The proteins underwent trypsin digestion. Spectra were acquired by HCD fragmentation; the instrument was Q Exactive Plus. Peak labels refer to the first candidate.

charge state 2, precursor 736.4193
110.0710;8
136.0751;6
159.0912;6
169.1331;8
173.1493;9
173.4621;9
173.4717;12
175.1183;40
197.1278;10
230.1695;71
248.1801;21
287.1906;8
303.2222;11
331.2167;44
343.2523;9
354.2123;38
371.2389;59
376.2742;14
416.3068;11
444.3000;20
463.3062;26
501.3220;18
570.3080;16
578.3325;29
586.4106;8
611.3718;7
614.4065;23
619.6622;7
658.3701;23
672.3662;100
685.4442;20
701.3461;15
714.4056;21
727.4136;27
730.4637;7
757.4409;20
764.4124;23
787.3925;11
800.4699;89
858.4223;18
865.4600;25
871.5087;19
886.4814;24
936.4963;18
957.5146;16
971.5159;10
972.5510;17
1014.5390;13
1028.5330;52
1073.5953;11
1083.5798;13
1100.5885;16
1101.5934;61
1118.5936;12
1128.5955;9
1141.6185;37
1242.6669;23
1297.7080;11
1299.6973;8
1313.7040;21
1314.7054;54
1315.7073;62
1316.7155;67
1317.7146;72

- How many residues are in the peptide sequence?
  Peptide length = 12 residues.

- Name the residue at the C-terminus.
  R (arginine).

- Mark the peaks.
  175.1183 → y1
371.2389 → y3
672.3662 → y6
787.3925 → y7
858.4223 → y8
971.5159 → y9
1028.5330 → y10
1141.6185 → y11
331.2167 → b1
444.3000 → b2
501.3220 → b3
614.4065 → b4
685.4442 → b5
800.4699 → b6
871.5087 → b7
972.5510 → b8
1101.5934 → b9
1297.7080 → b11
354.2123 → y3-NH3
1083.5798 → b9-H2O
303.2222 → a1
416.3068 → a2
586.4106 → a4
1073.5953 → a9
727.4136 → precursor-H2O^2+
169.1331 → int(PV-CO)
197.1278 → int(PV)
230.1695 → whole tag

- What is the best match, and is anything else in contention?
  1. [+229.1629]-TIGLADATEPVR 0.99

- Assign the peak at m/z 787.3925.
  The signal at m/z 787.3925 is annotated y7: the last 7 residues (DATEPVR), charge 1+.

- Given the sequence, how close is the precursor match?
  With a calculated m/z of 736.4195, the error comes to -0.3 ppm.

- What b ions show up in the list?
  b1, b2, b3, b4, b5, b6, b7, b8, b9 and b11.

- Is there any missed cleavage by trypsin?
  No missed cleavages.